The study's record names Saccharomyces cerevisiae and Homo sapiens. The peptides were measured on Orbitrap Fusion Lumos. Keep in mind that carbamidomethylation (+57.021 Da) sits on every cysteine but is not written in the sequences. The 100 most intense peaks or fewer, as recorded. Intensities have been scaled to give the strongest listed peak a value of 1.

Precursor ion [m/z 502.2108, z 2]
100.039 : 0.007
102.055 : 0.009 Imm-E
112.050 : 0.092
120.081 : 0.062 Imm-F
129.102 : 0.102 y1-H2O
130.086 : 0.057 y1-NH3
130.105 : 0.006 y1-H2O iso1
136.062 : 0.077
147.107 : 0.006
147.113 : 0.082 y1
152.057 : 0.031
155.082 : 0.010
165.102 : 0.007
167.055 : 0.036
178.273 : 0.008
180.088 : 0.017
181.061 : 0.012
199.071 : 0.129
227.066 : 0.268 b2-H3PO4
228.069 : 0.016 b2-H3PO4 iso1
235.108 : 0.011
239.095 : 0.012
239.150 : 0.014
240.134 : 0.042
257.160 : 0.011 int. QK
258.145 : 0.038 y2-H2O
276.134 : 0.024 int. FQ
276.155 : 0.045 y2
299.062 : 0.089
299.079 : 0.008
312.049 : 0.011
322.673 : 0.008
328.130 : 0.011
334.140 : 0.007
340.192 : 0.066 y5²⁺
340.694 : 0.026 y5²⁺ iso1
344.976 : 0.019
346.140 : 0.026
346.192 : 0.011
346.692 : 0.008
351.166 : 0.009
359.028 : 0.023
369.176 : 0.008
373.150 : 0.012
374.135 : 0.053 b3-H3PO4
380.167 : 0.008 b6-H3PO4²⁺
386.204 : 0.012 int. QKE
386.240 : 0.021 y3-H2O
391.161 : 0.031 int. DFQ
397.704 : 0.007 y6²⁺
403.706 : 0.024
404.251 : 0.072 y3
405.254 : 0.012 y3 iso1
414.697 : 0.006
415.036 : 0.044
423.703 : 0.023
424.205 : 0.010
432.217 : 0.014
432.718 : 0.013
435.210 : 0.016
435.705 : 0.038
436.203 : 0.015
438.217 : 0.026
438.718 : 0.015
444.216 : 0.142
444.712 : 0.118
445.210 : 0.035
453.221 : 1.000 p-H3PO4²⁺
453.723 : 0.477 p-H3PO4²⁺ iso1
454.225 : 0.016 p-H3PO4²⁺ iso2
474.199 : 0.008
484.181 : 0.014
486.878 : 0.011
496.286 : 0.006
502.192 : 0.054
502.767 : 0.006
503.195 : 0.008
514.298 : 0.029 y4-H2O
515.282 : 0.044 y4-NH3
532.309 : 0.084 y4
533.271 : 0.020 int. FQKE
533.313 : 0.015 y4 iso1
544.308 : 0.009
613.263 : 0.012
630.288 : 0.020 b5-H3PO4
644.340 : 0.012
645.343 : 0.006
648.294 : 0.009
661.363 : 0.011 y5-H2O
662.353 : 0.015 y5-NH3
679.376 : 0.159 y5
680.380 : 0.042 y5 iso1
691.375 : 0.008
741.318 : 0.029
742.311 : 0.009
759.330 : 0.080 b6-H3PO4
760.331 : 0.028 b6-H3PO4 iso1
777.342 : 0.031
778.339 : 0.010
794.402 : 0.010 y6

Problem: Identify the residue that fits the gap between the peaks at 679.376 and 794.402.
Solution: Spacing 115.026 -> aspartate (D), residue mass 115.027.

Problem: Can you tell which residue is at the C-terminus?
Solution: That is lysine (K).

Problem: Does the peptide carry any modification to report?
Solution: Yes, the peptide has acetylation on the N-terminus and phosphorylation on S1.

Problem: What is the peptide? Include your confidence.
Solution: {"(ac)-S(ph)DFQKEK": 0.99}

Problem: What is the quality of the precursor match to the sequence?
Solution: m/z (calc) = 502.2102; error = +1.1 ppm.